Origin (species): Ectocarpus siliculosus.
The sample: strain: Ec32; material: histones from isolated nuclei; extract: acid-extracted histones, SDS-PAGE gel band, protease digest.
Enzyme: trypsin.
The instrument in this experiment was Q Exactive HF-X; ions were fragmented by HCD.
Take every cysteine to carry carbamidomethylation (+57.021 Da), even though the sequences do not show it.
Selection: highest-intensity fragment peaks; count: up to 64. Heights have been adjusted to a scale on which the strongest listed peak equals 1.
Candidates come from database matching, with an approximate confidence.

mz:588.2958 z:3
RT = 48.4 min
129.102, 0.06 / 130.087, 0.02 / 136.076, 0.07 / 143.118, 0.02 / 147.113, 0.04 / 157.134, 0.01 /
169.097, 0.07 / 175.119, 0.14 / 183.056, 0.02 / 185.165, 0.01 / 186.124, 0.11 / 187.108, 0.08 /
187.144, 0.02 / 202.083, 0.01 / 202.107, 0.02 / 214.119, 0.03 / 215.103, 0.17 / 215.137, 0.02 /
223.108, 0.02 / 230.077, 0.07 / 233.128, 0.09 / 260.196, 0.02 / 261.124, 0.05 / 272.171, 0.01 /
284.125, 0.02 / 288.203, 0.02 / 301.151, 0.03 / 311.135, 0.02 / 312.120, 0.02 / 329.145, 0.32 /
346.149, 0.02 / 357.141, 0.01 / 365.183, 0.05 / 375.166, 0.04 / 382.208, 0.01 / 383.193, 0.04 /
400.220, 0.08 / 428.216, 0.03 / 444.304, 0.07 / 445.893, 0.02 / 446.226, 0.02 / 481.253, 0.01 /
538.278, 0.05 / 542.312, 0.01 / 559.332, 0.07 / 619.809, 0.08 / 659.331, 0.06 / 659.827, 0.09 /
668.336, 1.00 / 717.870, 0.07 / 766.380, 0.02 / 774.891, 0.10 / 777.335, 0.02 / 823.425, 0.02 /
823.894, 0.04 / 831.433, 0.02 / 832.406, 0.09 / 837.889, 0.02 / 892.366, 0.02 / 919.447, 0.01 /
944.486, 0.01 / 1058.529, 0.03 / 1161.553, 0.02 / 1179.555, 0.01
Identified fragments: 175.119 y1 | 444.304 y3 | 559.332 y4 | 481.253 y8^2+ | 538.278 y9^2+ | 619.809 y10^2+ | 668.336 y11^2+ | 717.870 y12^2+ | 774.891 y13^2+ | 832.406 y14^2+ | 215.103 b2 | 329.145 b3 | 428.216 b4 | 944.486 y8-NH3 | 1058.529 y9-NH3 | 659.331 y11-H2O^2+ | 659.827 y11-NH3^2+ | 766.380 y13-NH3^2+ | 823.894 y14-NH3^2+ | 311.135 b3-H2O | 312.120 b3-NH3 | 187.108 a2 | 301.151 a3 | 400.220 a4 | 186.124 NV-CO internal | 202.083 NS internal | 214.119 NV internal | 230.077 DN internal | 233.128 PY-CO internal | 261.124 PY internal | 375.166 PYN internal | 136.076 immonium Y
Putative peptide: VDNVPYNSSIDDLRR, probability 99%
Modifications: none
Theoretical neutral mass: 1761.8646 Da
Precursor error: +0.6 ppm
Intensity explained: 81%
Bonds covered: 10 of 14
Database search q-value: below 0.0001
Protein match: Splicing factor, arginine/serine-rich 2 (SC-35), isoform CRA_a (Esi_0164_0021, D7FM62)
Protein positions: 31-45
Neutral mass: 1761.866 Da